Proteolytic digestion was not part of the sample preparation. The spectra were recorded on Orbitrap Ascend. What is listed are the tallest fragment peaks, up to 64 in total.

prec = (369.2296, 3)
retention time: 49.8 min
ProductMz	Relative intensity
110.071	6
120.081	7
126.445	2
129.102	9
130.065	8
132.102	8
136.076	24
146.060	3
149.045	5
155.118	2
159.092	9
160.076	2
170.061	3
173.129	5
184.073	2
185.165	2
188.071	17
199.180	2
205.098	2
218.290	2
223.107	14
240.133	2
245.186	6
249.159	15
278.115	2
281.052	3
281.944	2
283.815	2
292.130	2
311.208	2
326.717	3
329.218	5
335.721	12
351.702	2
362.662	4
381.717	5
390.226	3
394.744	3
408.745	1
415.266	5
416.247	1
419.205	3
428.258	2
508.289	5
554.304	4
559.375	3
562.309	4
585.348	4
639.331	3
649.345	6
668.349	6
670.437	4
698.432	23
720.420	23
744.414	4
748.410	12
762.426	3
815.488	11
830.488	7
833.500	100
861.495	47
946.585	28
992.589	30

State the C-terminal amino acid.
That is leucine or isoleucine (L/I).

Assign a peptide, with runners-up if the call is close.
IYNRKSVLL - 99%

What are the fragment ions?
132.102 y1
136.076 imm. Y
245.186 y2
249.159 a2
381.717 b6²⁺
415.266 y7²⁺
562.309 YNRK internal
744.414 b6-H2O
762.426 b6
833.500 a7
861.495 b7
992.589 y8

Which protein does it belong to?
Serine-protein kinase ATM (ATM, Q13315), residues 1147 to 1155.

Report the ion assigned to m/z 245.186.
The peak at m/z 245.186 is y2: the last 2 residues (LL), charge 1+.

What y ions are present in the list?
y1, y2, y7 and y8.